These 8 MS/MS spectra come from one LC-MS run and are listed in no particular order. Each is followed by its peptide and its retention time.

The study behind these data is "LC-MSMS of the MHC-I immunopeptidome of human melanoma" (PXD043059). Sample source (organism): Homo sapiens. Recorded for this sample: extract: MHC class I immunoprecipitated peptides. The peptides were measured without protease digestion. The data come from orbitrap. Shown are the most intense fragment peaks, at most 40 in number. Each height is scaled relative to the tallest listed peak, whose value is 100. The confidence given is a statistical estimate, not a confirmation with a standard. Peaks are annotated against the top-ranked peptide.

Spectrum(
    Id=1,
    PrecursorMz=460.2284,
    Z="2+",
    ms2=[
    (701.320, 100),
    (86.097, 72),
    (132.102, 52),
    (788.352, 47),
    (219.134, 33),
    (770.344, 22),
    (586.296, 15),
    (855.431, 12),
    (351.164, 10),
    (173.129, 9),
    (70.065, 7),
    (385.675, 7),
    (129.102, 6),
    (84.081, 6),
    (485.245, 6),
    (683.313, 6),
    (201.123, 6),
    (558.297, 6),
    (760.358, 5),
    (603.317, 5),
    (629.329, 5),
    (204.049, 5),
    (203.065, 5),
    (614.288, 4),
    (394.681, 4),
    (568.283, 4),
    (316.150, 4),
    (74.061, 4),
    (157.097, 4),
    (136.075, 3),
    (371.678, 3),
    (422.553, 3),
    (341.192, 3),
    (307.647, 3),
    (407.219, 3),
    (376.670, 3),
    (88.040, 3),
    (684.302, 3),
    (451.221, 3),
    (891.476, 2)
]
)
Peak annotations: 132.102 [y1], 219.134 [y2], 341.192 [b3], 485.245 [b5], 586.296 [b6], 701.320 [b7], 351.164 [b7 2+], 788.352 [b8], 394.681 [b8 2+], 201.123 [y2-H2O], 316.150 [y3-H2O], 568.283 [b6-H2O], 683.313 [b7-H2O], 770.344 [b8-H2O], 385.675 [b8-H2O 2+], 157.097 [a2], 558.297 [a6], 760.358 [a8], 451.221 [precursor-H2O 2+], 203.065 [DS internal], 614.288 [PRGSTD internal], 70.065 [immonium P], 74.061 [immonium T], 86.097 [immonium L/I], 88.040 [immonium D]
Candidates, best first:
1. SPRGSTDSL 0.99
Retention time: 29.2 min

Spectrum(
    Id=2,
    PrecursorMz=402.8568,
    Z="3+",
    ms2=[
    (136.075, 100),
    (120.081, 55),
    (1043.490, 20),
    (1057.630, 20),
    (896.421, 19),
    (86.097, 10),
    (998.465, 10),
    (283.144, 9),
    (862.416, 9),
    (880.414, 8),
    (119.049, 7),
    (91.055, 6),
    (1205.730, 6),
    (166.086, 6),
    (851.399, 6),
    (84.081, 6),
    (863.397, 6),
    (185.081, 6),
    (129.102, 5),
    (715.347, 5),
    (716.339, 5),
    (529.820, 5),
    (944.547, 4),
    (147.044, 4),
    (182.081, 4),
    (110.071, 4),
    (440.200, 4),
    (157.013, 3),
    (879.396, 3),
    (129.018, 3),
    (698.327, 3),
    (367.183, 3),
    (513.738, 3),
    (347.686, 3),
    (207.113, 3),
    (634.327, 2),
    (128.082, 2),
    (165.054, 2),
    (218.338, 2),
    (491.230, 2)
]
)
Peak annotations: 182.081 [y1], 347.686 [y5 2+], 896.421 [y7], 1043.490 [y8], 879.396 [y7-NH3], 440.200 [y7-NH3 2+], 513.738 [y8-NH3 2+], 283.144 [a2], 84.081 [immonium K-NH3], 120.081 [immonium F], 136.075 [immonium Y]
Candidates, best first:
1. YFSDRKNNY 0.99
Retention time: 33.0 min

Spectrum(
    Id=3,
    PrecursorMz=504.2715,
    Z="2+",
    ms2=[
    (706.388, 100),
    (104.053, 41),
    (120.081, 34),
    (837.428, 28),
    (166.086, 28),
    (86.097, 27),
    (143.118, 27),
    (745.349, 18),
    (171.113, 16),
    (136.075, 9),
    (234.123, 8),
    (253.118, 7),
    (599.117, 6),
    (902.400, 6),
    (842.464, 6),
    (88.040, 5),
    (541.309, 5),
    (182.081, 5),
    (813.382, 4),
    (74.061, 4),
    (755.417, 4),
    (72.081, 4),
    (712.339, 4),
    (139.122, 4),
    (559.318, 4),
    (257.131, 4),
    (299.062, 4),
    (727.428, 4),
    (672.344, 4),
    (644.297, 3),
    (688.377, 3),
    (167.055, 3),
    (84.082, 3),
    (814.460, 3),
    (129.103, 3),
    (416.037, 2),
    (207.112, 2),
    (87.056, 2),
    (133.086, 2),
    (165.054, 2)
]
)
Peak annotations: 166.086 [y1], 253.118 [y2], 706.388 [y6], 837.428 [y7], 171.113 [b2], 755.417 [b7], 688.377 [y6-H2O], 143.118 [a2], 727.428 [a7], 541.309 [PRSLS internal], 86.097 [immonium L/I], 104.053 [immonium M], 120.081 [immonium F]
Candidates, best first:
1. GLMPRSLSF 0.98
Retention time: 84.2 min

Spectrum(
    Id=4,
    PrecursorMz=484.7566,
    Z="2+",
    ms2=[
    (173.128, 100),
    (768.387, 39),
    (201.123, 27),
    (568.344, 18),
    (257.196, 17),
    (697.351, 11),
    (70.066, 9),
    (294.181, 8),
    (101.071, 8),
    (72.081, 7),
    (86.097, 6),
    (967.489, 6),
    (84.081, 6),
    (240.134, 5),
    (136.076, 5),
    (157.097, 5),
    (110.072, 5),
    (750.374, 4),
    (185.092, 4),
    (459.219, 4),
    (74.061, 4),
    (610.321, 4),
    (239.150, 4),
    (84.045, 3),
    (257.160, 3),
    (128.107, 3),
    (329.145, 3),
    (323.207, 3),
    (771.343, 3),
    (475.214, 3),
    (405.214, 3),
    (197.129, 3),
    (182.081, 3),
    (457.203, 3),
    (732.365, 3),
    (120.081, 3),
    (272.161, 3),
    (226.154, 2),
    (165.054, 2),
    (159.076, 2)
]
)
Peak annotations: 294.181 [y2], 610.321 [y5], 697.351 [y6], 768.387 [y7], 201.123 [b2], 272.161 [b3], 405.214 [y3-NH3], 750.374 [y7-H2O], 74.061 [a1], 173.128 [a2], 159.076 [AS internal], 257.160 [QK internal], 72.081 [immonium V], 84.045 [immonium Q-NH3], 84.081 [immonium K-NH3], 101.071 [immonium Q], 120.081 [immonium F]
Candidates, best first:
1. TVASSTQKF 0.99
Retention time: 36.8 min

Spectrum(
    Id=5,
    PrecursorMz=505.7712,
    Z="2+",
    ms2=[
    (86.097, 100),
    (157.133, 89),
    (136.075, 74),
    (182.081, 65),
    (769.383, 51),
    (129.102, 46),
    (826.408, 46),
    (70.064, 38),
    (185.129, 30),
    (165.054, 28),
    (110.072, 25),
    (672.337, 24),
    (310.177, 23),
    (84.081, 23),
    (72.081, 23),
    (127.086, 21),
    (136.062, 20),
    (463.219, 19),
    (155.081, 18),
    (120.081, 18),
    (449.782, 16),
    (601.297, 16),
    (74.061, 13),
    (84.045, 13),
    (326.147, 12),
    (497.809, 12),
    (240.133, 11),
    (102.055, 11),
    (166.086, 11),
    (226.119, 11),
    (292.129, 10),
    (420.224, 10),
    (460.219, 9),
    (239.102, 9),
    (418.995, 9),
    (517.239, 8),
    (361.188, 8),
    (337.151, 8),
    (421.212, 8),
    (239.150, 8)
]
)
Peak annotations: 182.081 [y1], 310.177 [y2], 601.297 [y4], 672.337 [y5], 769.383 [y6], 826.408 [y7], 185.129 [b2], 420.224 [y3-H2O], 421.212 [y3-NH3], 157.133 [a2], 127.086 [GP-CO internal], 155.081 [GP internal], 226.119 [GPA internal], 292.129 [YQ internal], 460.219 [PAYQ internal], 70.064 [immonium P], 84.045 [immonium Q-NH3], 84.081 [immonium K-NH3], 86.097 [immonium L/I], 136.075 [immonium Y]
Candidates, best first:
1. ALGPAYQKY 0.99
Retention time: 50.1 min

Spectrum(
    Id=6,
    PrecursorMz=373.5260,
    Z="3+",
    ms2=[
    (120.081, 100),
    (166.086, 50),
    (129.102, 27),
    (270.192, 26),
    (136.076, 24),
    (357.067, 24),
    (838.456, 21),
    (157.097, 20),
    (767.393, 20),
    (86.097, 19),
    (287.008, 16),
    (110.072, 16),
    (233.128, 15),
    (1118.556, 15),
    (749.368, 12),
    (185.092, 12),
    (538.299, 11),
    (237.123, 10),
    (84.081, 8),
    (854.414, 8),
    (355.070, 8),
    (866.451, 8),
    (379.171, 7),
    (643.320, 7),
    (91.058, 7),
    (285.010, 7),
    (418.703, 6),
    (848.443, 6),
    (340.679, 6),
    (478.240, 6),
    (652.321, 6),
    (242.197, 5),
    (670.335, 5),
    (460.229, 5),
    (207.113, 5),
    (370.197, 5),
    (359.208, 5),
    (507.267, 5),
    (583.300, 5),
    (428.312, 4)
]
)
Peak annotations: 166.086 [y1], 643.320 [y6], 185.092 [b2], 854.414 [b8], 507.267 [y9-H2O 2+], 749.368 [b7-H2O], 418.703 [b8-H2O 2+], 157.097 [a2], 1118.556 [precursor], 379.171 [PGHS internal], 478.240 [PGHSV internal], 84.081 [immonium K-NH3], 110.072 [immonium H], 120.081 [immonium F], 136.076 [immonium Y]
Candidates, best first:
1. SPYKPGHSVF 0.99
Retention time: 47.0 min

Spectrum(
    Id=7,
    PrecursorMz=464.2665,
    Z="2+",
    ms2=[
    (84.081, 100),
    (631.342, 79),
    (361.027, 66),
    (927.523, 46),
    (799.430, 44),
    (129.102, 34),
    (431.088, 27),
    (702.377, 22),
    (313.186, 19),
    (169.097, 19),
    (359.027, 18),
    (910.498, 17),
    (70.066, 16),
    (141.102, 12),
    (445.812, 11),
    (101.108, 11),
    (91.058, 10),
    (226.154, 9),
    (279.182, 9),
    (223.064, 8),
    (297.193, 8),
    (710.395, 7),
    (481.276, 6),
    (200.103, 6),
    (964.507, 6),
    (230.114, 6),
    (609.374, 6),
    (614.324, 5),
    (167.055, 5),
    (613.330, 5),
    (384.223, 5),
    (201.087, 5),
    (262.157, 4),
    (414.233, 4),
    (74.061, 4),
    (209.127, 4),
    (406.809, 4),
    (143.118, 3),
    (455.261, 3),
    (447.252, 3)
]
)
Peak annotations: 447.252 [y4], 631.342 [y6], 702.377 [y7], 799.430 [y8], 226.154 [b2], 297.193 [b3], 481.276 [b5], 609.374 [b6], 200.103 [y2-H2O], 201.087 [y2-NH3], 613.330 [y6-H2O], 209.127 [b2-NH3], 279.182 [b3-H2O], 101.108 [a1], 455.261 [precursor-H2O 2+], 927.523 [precursor], 313.186 [PSK internal], 384.223 [APSK internal], 414.233 [PSKT internal], 70.066 [immonium P], 74.061 [immonium T], 84.081 [immonium K-NH3]
Candidates, best first:
1. KPAPSKTQA 0.99
Retention time: 10.9 min

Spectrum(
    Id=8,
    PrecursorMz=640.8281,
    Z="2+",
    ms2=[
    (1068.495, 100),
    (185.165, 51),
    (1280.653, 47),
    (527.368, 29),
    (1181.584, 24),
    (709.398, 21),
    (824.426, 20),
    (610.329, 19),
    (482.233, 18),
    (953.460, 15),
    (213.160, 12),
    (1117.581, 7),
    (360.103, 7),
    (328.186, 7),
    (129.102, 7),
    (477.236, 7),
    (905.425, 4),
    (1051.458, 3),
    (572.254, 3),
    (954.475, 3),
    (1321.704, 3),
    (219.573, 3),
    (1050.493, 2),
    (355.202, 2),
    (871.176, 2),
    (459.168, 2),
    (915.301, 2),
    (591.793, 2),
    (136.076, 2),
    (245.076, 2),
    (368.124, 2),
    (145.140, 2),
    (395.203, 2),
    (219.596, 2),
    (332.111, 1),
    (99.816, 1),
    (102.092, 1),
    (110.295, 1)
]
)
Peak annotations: 395.203 [y3], 482.233 [y4], 610.329 [y5], 709.398 [y6], 355.202 [y6 2+], 824.426 [y7], 953.460 [y8], 477.236 [y8 2+], 1068.495 [y9], 1181.584 [y10], 213.160 [b2], 328.186 [b3], 572.254 [b5], 1050.493 [y9-H2O], 1051.458 [y9-NH3], 185.165 [a2], 1280.653 [precursor], 245.076 [DE internal], 360.103 [DED internal], 459.168 [DEDV internal], 136.076 [immonium Y]
Candidates, best first:
1. VIDEDVKSGRY 0.99
Retention time: 40.1 min